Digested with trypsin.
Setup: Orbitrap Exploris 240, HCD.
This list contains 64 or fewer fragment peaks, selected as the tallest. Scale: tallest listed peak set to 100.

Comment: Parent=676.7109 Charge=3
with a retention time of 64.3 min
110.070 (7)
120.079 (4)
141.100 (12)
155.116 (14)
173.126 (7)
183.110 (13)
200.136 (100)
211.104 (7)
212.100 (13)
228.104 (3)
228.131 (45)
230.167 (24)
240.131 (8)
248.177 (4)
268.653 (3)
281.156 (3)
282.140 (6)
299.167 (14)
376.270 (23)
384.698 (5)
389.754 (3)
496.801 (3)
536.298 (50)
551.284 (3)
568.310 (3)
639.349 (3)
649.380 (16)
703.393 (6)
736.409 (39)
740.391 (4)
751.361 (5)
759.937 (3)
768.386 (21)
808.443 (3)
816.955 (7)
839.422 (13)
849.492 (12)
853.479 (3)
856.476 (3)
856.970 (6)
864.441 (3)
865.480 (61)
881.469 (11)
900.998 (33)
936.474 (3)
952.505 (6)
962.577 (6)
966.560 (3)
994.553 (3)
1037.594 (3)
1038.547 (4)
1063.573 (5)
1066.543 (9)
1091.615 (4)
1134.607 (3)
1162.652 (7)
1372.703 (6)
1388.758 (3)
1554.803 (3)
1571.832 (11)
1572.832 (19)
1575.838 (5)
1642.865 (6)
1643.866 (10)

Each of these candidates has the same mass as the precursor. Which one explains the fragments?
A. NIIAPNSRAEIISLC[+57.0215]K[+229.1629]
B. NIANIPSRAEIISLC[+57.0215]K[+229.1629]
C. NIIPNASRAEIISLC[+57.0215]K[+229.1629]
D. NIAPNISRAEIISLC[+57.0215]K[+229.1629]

D; NIAPNISRAEIISLC[+57.0215]K[+229.1629]. Looking at matched b and y ions, we get 13 for A, 15 for B, 13 for C and 17 for D.

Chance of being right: 0.99
Fragment annotation:
a2	200.136
y13++	865.480
y2	536.298
b2	228.131
y4	736.409
y14++	900.998
tag ion	230.167
y1	376.270
y3	649.380
b3	299.167
int. PN	212.100
y5	849.492
b10	1066.543
y12++	816.955
b2-NH3	211.104
y8	1162.652
y10++	703.393
b3-NH3	282.140
y13-NH3++	856.970
y6	962.577
a10	1038.547
y7	1091.615
y13-H2O++	856.476
int. PNISR	568.310
y12-NH3++	808.443
b3-H2O	281.156
y11++	759.937
int. PNISRA	639.349
y2++	268.653
y10-NH3	1388.758